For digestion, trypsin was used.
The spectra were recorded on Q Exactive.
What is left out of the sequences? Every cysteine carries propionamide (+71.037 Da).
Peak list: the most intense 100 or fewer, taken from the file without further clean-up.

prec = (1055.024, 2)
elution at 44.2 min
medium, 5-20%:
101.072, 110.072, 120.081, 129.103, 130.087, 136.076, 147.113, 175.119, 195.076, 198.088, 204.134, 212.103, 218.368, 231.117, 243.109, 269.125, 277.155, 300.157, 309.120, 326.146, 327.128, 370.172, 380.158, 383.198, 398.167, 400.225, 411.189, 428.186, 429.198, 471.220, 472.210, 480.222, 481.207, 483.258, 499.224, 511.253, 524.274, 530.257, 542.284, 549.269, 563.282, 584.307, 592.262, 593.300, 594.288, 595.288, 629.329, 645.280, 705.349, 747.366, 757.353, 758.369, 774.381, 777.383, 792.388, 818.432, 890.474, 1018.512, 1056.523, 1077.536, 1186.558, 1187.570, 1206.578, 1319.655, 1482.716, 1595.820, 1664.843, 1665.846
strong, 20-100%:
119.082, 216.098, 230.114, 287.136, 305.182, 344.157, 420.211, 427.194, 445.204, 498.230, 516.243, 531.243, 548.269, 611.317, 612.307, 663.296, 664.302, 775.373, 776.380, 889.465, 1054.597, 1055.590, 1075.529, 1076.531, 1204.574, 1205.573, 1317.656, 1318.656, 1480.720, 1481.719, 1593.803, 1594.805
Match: TQNTALYIEGELIDQDTGK, 99%
Modified residues: none | Formula: C90H145N23O35 | Matched intensity: 79%
Fragment matches: Imm-Q at 101.072, y1-H2O at 129.103, y1-NH3 at 130.087, Imm-Y at 136.076, y1 at 147.113, int. NT-H2O at 198.088, y2 at 204.134, b2-H2O at 212.103, int. NT at 216.098, b2 at 230.114, b2 isotope at 231.117, int. QN at 243.109, int. NTA-H2O at 269.125, int. LY at 277.155, int. NTA at 287.136, int. IEG at 300.157, y3 at 305.182, b3-H2O at 326.146, b3-NH3 at 327.128, b3 at 344.157, y4 at 420.211, b4-H2O at 427.194, int. IEGE at 429.198, b4 at 445.204, b5-H2O at 498.230, b5 at 516.243, y5-H2O at 530.257, y5-NH3 at 531.243, y5 at 548.269, y5 isotope at 549.269, b6-H2O at 611.317, b6 at 629.329, y6-H2O at 645.280, y6 at 663.296, y6 isotope at 664.302, y7-H2O at 758.369, b7-H2O at 774.381, y7 at 776.380, y7 isotope at 777.383, b7 at 792.388, y8 at 889.465, y8 isotope at 890.474, y9 at 1018.512, y10 at 1075.529, y10 isotope at 1076.531, y10 2nd isotope at 1077.536, y11-H2O at 1186.558, y11-H2O isotope at 1187.570, y11 at 1204.574, y11 isotope at 1205.573, y11 2nd isotope at 1206.578, y12 at 1317.656, y12 isotope at 1318.656, y12 2nd isotope at 1319.655, y13 at 1480.720, y13 isotope at 1481.719, y13 2nd isotope at 1482.716, y14 at 1593.803, y14 isotope at 1594.805, y14 2nd isotope at 1595.820, y15 at 1664.843, y15 isotope at 1665.846